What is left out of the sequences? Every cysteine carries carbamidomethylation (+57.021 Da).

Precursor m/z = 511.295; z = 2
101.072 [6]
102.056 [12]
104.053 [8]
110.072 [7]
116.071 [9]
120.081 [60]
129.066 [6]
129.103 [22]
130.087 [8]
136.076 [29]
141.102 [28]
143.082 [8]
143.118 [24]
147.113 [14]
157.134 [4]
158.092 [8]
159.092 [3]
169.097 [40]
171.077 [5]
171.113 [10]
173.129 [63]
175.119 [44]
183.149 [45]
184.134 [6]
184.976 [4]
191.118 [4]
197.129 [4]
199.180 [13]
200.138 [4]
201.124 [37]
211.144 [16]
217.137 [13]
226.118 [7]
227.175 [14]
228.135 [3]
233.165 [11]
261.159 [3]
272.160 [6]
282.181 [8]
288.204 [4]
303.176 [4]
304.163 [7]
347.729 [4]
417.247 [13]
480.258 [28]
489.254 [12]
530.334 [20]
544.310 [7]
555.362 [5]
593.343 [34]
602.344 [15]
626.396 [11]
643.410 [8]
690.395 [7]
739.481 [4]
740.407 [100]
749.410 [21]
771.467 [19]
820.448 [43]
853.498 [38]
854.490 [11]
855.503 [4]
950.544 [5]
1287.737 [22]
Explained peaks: 175.119 [y1+], 480.258 [y4+], 593.343 [y5+], 740.407 [y6+], 853.498 [y7+], 950.544 [y8+], 169.097 [b2+], 282.181 [b3+], 158.092 [y1-NH3+], 141.102 [a2+], 120.081 [imm(F)]
Peptide: APIFLSFAR
Conf.: 99%
Calculated monoisotopic mass: 1020.5757 Da; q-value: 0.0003; Species: Trypanosoma brucei; Order not shown by the fragments: S6-A8

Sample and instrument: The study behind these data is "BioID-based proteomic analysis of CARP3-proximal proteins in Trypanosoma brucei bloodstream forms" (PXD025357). The sample originates from Trypanosoma brucei. Sample conditions: material: cells; time: bloodstream form. Protease used: trypsin. Source instrument: Q Exactive. Fragment peaks have been charge-reduced to 1+ wherever their charge could be determined.